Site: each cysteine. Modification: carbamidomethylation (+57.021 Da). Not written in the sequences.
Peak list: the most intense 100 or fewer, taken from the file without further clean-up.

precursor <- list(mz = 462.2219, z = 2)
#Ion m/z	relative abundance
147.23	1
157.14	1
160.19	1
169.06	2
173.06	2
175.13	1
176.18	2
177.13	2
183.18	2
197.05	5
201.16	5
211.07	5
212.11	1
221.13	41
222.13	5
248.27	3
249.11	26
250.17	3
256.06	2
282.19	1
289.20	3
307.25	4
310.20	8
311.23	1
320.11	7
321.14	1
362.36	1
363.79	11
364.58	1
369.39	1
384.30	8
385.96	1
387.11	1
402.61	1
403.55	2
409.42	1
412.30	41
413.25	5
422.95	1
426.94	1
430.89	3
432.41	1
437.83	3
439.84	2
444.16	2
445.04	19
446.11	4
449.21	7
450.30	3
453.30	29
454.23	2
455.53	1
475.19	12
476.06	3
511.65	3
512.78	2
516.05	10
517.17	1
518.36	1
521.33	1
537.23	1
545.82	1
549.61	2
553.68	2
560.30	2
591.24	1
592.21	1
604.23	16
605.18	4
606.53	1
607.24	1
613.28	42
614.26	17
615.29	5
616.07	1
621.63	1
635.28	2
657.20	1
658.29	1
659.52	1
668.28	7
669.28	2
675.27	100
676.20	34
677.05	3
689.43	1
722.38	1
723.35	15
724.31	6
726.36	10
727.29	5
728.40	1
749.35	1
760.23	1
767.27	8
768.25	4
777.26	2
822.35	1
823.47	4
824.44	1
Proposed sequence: TFAEWNR
Estimated confidence: 99%
Modifications: none
Elemental formula: C42H58N12O12
Theoretical neutral mass: 922.4297 Da
Precursor mass error: -0.5 ppm
Share of listed intensity explained: 45%
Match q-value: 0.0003
Protein match: 6-phosphogluconate dehydrogenase, decarboxylating (KP509_22G077800, A0A8T2S9H1)
Residues: 223-229
Measured neutral mass: 922.429 Da
Stretches of unproven order: T1-F2, N6-R7
Peaks accounted for: 221.13 a2, 249.11 b2, 289.20 y2, 320.11 b3, 449.21 b4, 453.30 precursor-H2O(2+), 475.19 y3, 476.06 y3 M+1, 604.23 y4, 605.18 y4 M+1, 635.28 b5, 675.27 y5, 676.20 y5 M+1

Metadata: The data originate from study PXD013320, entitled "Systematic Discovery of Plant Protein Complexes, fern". The biological material was derived from Ceratopteris richardii. Conditions of this sample: run type: fraction series; material: frond extract; extract: native extract, size exclusion chromatography. Proteolysis was carried out with trypsin. Acquisition was done on Orbitrap Fusion. Low-resolution MS/MS; allow 0.5 m/z on fragment masses.